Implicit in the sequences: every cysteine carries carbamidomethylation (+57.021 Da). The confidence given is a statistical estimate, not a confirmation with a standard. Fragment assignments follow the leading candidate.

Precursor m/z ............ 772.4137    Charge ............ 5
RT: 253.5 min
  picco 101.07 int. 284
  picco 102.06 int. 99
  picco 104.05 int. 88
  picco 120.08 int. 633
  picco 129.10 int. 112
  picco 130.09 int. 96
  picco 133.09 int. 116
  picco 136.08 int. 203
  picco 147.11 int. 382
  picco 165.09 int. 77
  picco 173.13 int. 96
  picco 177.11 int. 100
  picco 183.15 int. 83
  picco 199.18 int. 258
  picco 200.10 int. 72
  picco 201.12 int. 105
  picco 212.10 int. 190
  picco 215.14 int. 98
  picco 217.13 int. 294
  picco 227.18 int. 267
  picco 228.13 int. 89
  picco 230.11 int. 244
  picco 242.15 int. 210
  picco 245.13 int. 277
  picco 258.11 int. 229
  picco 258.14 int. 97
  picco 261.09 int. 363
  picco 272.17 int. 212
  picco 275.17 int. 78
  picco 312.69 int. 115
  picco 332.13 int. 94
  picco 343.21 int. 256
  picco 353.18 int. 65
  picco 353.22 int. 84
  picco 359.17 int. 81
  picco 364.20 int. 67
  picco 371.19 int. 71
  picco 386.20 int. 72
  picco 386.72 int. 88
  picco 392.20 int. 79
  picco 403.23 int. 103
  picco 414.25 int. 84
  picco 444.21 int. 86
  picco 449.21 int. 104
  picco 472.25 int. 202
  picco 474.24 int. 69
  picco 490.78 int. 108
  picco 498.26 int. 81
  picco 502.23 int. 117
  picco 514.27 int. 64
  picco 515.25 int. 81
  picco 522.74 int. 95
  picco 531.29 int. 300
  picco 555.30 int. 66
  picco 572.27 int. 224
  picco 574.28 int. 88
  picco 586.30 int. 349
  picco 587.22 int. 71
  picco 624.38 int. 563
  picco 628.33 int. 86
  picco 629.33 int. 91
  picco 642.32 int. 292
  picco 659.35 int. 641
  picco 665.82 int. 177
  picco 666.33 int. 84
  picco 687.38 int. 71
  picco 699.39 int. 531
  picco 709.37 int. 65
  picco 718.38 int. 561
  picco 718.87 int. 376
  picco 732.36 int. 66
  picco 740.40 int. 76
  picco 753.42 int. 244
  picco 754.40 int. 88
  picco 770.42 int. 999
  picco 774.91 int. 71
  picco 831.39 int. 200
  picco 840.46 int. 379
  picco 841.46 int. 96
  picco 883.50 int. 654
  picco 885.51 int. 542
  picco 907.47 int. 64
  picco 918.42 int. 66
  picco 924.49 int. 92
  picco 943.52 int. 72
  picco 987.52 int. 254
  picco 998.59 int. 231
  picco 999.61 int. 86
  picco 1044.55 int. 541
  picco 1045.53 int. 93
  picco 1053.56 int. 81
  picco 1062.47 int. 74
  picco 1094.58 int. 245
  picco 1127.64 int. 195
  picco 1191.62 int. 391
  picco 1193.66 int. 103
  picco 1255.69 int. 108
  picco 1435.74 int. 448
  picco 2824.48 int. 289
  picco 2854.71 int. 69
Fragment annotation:
| m/z | ion |
|---|---|
| 147.11 | y1 |
| 275.17 | y2 |
| 403.23 | y3 |
| 531.29 | y4 |
| 659.35 | y5 |
| 386.72 | y6(2+) |
| 885.51 | y7 |
| 998.59 | y8 |
| 1127.64 | y9 |
| 1255.69 | y10 |
| 261.09 | b2 |
| 332.13 | b3 |
| 502.23 | b5 |
| 831.39 | b8 |
| 918.42 | b9 |
| 1062.47 | b11 |
| 129.10 | y1-H2O |
| 130.09 | y1-NH3 |
| 258.14 | y2-NH3 |
| 386.20 | y3-NH3 |
| 514.27 | y4-NH3 |
| 642.32 | y5-NH3 |
| 474.24 | a5 |
| 242.15 | int. AGL |
| 258.11 | int. EAG |
| 353.18 | int. QEL-H2O |
| 371.19 | int. QEL |
| 444.21 | int. SVQE |
| 101.07 | Q immonium |
| 102.06 | E immonium |
| 104.05 | M immonium |
Putative peptide: MEAGLSELSGSVAQTVTQLQTTLASVQELLIQQQQK
P(correct): 90%
PTMs: none; Calculated monoisotopic mass: 3857.0092 Da; Mass error: +5.9 ppm; Share of listed intensity explained: 29%; Bonds covered: 16 of 35; Source protein: Peroxisomal membrane protein PEX14 (PEX14, O75381); Taxon: Homo sapiens; Measured neutral mass: 3857.032 Da; Order not fixed by the main ion series: M1-E2, G4-L5, S6-L8, G10-S11, V12-V26

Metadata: Organism: Homo sapiens. Sample conditions: material: cell line; strain: TOV112D. Protease used: trypsin. The technique used to fragment the peptides was HCD.